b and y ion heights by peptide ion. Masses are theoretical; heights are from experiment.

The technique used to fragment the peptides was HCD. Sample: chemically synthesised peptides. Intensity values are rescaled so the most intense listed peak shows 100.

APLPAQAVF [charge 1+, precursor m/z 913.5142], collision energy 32
166.086 8 y1
169.097 86 b2
265.155 8 y2
282.181 45 b3
336.192 3 y3
379.234 41 b4
450.271 21 b5
464.250 19 y4
578.330 60 b6
632.340 100 y6
649.367 60 b7
745.424 9 y7
748.435 27 b8
842.477 6 y8

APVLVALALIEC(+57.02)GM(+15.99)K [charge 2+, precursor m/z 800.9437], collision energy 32
147.113 6 y1
169.097 52 b2
268.166 90 b3
294.148 4 y2
351.170 12 y3
381.250 98 b4
480.318 71 b5
511.200 36 y4
551.355 52 b6
640.243 40 y5
664.439 29 b7
735.476 18 b8
753.327 39 y6
765.425 2 y14(2+)
848.560 8 b9
866.411 48 y7
937.448 71 y8
961.644 2 b10
1050.532 50 y9
1121.569 100 y10
1220.638 51 y11
1333.722 25 y12
1432.790 8 y13

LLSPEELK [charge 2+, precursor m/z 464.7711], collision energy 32
147.113 18 y1
227.175 36 b2
260.197 14 y2
308.171 14 y5(2+)
314.207 4 b3
351.687 3 y6(2+)
389.239 9 y3
518.282 7 y4
615.335 38 y5
702.367 100 y6
815.451 22 y7

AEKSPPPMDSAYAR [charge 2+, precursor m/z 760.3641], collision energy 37
175.119 19 y1
416.214 38 b4
455.708 25 y8(2+)
504.234 90 y9(2+)
552.761 38 y10(2+)
567.289 53 y5
682.315 16 y6
813.356 13 y7
910.409 63 y8
1007.461 63 y9
1104.514 100 y10
1191.546 32 y11

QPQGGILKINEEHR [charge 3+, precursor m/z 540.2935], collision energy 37
175.119 84 y1
226.119 35 b2
312.178 49 y2
399.199 7 y6(2+)
441.220 22 y3
463.246 19 y7(2+)
519.788 23 y8(2+)
570.263 21 y4
604.841 7 y10(2+)
633.352 23 y11(2+)
684.306 100 y5
797.390 85 y6
925.485 39 y7
1038.569 9 y8

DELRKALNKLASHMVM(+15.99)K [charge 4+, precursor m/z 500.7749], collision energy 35
147.113 100 y1
245.077 16 b2
262.632 3 y4(2+)
294.148 17 y2
331.162 13 y5(2+)
357.201 8 b6(2+)
374.678 9 y6(2+)
392.207 3 y10(3+)
393.217 19 y3
410.196 5 y7(2+)
413.743 4 b7(2+)
453.581 4 y12(3+)
466.738 11 y8(2+)
470.764 3 b8(2+)
492.948 45 b13(3+)
496.279 29 y13(3+)
514.262 3 b4
524.257 25 y4
530.786 8 y9(2+)
534.812 17 b9(2+)
536.628 17 b14(3+)
569.651 16 b15(3+)
586.008 9 y15(3+)
587.807 8 y10(2+)
618.662 7 b16(3+)
626.872 6 b11(2+)
642.357 10 b5
644.349 5 y11(2+)
670.388 5 b12(2+)
713.394 5 b6
738.918 14 b13(2+)
804.438 4 b14(2+)
826.478 5 b7

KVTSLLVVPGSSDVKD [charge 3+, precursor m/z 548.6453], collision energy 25
134.045 2 y1
228.171 1 b2
262.140 2 y2
321.713 2 b6(2+)
325.653 1 y6(2+)
329.218 1 b3
361.208 5 y3
371.247 13 b7(2+)
402.690 100 y8(2+)
416.250 1 b4
420.781 7 b8(2+)
452.225 9 y9(2+)
469.308 1 b9(2+)
476.235 1 y4
501.759 1 y10(2+)
529.334 3 b5
563.267 1 y5
642.419 17 b6
650.299 1 y6
691.898 1 b14(2+)
707.321 4 y7
741.487 46 b7
804.373 54 y8
840.555 21 b8
903.442 2 y9
1002.510 1 y10

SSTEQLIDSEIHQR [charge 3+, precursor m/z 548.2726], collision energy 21
175.071 32 b2
175.119 1 y1
220.622 1 y3(2+)
276.119 3 b3
277.164 2 y4(2+)
303.178 3 y2
341.685 1 y5(2+)
385.201 8 y6(2+)
405.162 6 b4
440.236 4 y3
442.715 15 y7(2+)
499.257 35 y8(2+)
533.220 4 b5
553.320 2 y4
555.799 41 y9(2+)
619.828 54 y10(2+)
646.304 5 b6
670.820 1 b12(2+)
682.363 1 y5
684.349 44 y11(2+)
734.873 100 y12(2+)
759.388 1 b7
769.395 4 y6
778.389 9 y13(2+)
874.415 1 b8
884.422 4 y7
961.447 1 b9
997.506 1 y8
1090.490 1 b10
1110.590 1 y9